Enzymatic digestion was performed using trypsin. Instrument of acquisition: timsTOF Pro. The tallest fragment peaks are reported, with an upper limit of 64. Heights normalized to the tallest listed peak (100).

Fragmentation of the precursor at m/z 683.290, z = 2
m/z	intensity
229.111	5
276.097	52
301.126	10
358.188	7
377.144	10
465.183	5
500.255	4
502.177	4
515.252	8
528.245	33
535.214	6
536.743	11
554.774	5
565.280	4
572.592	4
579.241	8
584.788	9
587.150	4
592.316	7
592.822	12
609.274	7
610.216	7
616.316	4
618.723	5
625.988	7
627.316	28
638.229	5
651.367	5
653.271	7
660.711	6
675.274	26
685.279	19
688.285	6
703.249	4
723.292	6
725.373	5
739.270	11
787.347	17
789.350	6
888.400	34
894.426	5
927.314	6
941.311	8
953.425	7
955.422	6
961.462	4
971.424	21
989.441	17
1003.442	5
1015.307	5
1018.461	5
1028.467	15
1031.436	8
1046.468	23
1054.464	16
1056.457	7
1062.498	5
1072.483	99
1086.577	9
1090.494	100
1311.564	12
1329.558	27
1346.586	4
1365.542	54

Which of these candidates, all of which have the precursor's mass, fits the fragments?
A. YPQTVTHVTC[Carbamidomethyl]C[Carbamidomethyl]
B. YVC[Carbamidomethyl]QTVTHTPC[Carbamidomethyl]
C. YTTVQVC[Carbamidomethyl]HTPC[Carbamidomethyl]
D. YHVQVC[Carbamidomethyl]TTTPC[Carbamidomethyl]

Final answer: D, YHVQVC[Carbamidomethyl]TTTPC[Carbamidomethyl].

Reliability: confident, 99%
Peak assignments: 276.097 -> y2; 301.126 -> b2; 377.144 -> y3; 500.255 -> a4; 528.245 -> b4; 536.743 -> b9-H2O^2; 579.241 -> y5; 627.316 -> b5; 739.270 -> y6; 787.347 -> b6; 888.400 -> b7; 971.424 -> b8-H2O; 989.441 -> b8; 1062.498 -> a9; 1072.483 -> b9-H2O; 1090.494 -> b9